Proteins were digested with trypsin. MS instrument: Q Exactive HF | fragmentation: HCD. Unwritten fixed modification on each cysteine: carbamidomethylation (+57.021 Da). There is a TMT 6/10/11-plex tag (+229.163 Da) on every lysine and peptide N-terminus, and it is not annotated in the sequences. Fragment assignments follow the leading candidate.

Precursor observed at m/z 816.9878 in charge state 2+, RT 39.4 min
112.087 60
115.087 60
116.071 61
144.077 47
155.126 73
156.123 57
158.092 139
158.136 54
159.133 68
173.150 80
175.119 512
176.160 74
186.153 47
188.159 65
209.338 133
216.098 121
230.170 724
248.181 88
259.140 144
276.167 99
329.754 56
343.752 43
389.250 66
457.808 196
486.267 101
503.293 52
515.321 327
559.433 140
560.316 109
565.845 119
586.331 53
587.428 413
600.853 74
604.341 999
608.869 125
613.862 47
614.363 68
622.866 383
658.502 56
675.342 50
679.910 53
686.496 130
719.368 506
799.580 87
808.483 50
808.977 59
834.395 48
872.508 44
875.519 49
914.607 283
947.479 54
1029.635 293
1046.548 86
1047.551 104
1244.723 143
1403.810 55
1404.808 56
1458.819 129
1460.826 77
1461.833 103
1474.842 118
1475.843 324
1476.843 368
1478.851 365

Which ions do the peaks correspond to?
175.119 = y1; 276.167 = y2; 389.250 = y3; 503.293 = y4; 604.341 = y5; 719.368 = y6; 834.395 = y7; 947.479 = y8; 1046.548 = y9; 587.428 = b1; 686.496 = b2; 799.580 = b3; 914.607 = b4; 1029.635 = b5; 515.321 = b5++; 565.845 = b6++; 1244.723 = b7; 622.866 = b7++; 158.092 = y1-NH3; 259.140 = y2-NH3; 486.267 = y4-NH3; 586.331 = y5-H2O; 613.862 = b7-H2O++; 559.433 = a1; 658.502 = a2; 216.098 = internal TN; 112.087 = Imm-R-NH3; 230.170 = cleaved tag; 614.363 = b7-H2O++ isotope; 1047.551 = y9 isotope

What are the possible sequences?
KVIDDTNITR - very high

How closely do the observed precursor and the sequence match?
theoretical_mz=816.9879; error=-0.1 ppm.

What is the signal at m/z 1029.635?
For m/z 1029.635, the assignment is b5: the first 5 residues (KVIDD), charge 1+.

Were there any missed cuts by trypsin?
Missed cleavages: 1; C-terminal to K1.